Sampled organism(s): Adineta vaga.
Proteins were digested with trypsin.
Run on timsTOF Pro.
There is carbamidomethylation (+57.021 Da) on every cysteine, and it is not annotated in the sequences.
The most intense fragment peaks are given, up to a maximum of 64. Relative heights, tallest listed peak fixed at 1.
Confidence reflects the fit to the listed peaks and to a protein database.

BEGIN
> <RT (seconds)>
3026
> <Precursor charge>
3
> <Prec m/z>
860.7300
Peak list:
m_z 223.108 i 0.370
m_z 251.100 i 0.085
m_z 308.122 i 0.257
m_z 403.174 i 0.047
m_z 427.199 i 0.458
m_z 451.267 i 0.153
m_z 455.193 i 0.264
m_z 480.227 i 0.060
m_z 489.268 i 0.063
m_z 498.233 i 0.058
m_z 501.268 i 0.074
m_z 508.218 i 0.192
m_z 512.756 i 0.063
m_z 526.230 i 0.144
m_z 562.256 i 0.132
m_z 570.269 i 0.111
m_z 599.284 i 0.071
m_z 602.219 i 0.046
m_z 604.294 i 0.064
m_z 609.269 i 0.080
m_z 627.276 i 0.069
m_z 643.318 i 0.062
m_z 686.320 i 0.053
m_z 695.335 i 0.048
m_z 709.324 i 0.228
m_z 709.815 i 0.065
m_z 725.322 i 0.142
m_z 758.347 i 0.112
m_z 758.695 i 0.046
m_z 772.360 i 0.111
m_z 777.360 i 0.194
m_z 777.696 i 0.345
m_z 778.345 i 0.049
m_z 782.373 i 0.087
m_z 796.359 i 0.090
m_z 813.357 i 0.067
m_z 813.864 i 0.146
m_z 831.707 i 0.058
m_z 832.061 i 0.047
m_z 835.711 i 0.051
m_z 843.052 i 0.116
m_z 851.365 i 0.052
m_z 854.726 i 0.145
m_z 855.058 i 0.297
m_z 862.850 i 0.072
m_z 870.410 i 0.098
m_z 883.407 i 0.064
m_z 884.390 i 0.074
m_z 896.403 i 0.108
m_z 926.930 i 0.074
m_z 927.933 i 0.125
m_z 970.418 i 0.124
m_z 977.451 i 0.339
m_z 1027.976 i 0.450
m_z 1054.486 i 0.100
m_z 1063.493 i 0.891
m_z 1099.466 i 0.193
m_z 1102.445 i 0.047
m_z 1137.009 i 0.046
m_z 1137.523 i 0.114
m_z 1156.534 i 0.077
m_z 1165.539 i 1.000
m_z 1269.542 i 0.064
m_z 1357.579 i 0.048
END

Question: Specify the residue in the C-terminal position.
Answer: R, arginine.

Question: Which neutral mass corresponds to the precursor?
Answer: Subtract 1.00728 from the m/z and multiply the result by 3: 2579.168 Da.

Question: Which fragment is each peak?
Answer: {"y3": 451.267, "y5": 695.335, "y6": 782.373, "y7": 896.403, "y8++": 512.756, "y9++": 570.269, "y13++": 813.357, "y15++": 926.930, "y16++": 977.451, "y17++": 1027.976, "y18++": 1063.493, "y20++": 1165.539, "y20+++": 777.360, "b2": 251.100, "b3": 308.122, "b4": 455.193, "b5": 526.230, "b6": 627.276, "y18-H2O++": 1054.486, "y20-H2O++": 1156.534, "b5-H2O": 508.218, "b6-H2O": 609.269, "a2": 223.108, "a4": 427.199, "a5": 498.233, "a6": 599.284, "parent-H2O+++": 854.726, "parent-NH3+++": 855.058, "y20+++ isotope": 777.696}

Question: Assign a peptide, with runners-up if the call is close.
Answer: SYGFATTNLAHYDDKNSEDLYR (0.99)